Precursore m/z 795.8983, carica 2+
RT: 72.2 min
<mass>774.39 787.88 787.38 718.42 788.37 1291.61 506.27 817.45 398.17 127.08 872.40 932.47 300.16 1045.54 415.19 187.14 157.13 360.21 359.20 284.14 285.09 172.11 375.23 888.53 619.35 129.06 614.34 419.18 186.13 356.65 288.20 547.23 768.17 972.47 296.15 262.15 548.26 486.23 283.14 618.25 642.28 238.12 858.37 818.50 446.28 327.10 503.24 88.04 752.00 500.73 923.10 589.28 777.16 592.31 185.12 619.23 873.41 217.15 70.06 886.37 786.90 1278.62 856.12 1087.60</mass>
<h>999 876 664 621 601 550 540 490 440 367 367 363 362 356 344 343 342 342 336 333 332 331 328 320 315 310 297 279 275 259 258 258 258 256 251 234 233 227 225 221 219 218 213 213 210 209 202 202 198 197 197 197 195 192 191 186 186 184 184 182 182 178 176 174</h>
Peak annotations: y2+ (288.20); y3+ (375.23); y4+ (446.28); y7+ (817.45); y8+ (932.47); y9+ (1045.54); y11+ (1291.61); b2+ (300.16); b3+ (415.19); b2-NH3+ (283.14); b3-NH3+ (398.17); b5-NH3+ (642.28); b7-NH3+ (886.37); precursor-H2O++ (786.90); precursor-NH3++ (787.38); imm D (88.04); precursor-NH3++ isotope (787.88)
Best match: K(carb)QDMLDEEIASIR
P(correct): 90%
Formula: C65H111N19O25S
Explained intensity: 32%
Backbone bonds with an ion: 8 of 12
Protein: Prefoldin subunit alpha (pfdA, I3R0W2)
Protein positions: 100-112
Taxon: Haloferax mediterranei
Stretches of unproven order: K1-Q2, E7-I9, I12-R13

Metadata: Sample organism: Haloferax mediterranei ATCC 33500. The study characterises the membrane proteome of the haloarchaeon Haloferax mediterranei grown anaerobically with nitrate (denitrifying conditions). Membranes were solubilised with Triton X-100 into micelles, which were enriched for denitrification enzymes by two anion-exchange chromatography steps, and the crude extract and eluates were analysed by LC-MS/MS. Digestion was done with trypsin. Fragmentation | CID.